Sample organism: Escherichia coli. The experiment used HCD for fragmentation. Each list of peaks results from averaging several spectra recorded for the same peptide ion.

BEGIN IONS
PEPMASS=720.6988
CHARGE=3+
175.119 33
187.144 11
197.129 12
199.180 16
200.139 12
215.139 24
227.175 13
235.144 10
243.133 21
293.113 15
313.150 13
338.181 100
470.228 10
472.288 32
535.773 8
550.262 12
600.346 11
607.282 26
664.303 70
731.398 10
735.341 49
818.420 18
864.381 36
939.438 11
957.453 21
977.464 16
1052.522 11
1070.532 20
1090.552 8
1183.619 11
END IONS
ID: LTEDPNTSVLLLEAGGPDYR, 99%
Elemental formula: C94H150N24O34 | Calculated mass: 2159.0746 Da
What each peak is:
| m/z | ion |
|---|---|
| 338.181 | y2 |
| 664.303 | y6 |
| 735.341 | y7 |
| 864.381 | y8 |
| 175.119 | y1 |
| 607.282 | y5 |
| 215.139 | b2 |
| 243.133 | int. LE |
| 957.453 | b9 |
| 1070.532 | b10 |
| 977.464 | y9 |
| 199.180 | int. LL-CO |
| 227.175 | int. LL |
| 313.150 | int. PNT |
| 550.262 | y4 |
| 197.129 | b2-H2O |
| 939.438 | b9-H2O |
| 1052.522 | b10-H2O |
| 187.144 | a2 |
| 1183.619 | b11 |
| 1090.552 | y10 |